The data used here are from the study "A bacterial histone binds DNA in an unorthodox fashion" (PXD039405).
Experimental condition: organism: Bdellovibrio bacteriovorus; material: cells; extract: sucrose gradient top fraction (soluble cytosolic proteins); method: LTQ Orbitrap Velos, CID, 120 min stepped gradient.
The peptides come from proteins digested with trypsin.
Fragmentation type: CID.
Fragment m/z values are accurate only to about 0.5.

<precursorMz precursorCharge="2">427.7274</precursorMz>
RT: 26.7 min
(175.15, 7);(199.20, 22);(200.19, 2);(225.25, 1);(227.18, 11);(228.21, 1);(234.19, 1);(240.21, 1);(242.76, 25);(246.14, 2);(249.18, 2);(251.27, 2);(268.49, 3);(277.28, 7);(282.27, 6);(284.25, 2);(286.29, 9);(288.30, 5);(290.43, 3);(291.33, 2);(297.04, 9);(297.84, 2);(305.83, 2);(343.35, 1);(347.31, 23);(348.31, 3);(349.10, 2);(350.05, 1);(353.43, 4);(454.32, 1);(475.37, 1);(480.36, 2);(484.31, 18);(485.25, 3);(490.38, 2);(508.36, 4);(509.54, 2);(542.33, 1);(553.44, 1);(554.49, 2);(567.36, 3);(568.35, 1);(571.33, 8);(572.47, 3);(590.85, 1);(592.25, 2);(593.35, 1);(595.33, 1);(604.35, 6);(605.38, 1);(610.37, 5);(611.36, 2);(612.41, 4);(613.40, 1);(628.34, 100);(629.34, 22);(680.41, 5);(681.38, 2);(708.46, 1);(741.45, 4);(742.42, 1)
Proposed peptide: LLGSHGDR 99%
PTMs: none
Chemical formula: C35H59N13O12
Mass error: -0.4 ppm
Bonds covered: 6 of 7
From protein: Alpha/beta hydrolase (B9G79_07130, A0A1Z3N7A8)
Location: 198-205
Neutral mass: 853.440 Da
Residues whose order the peaks leave open: G6-D7
Interpreted peaks: 175.15 is y1 | 199.20 is a2 | 227.18 is b2 | 242.76 is y4 2+ | 284.25 is b3 | 286.29 is y5 2+ | 347.31 is y3 | 480.36 is a5 | 484.31 is y4 | 485.25 is y4 M+1 | 508.36 is b5 | 509.54 is b5 M+1 | 571.33 is y5 | 572.47 is y5 M+1 | 610.37 is y6-H2O | 628.34 is y6 | 629.34 is y6 M+1 | 680.41 is b7 | 681.38 is b7 M+1 | 741.45 is y7 | 742.42 is y7 M+1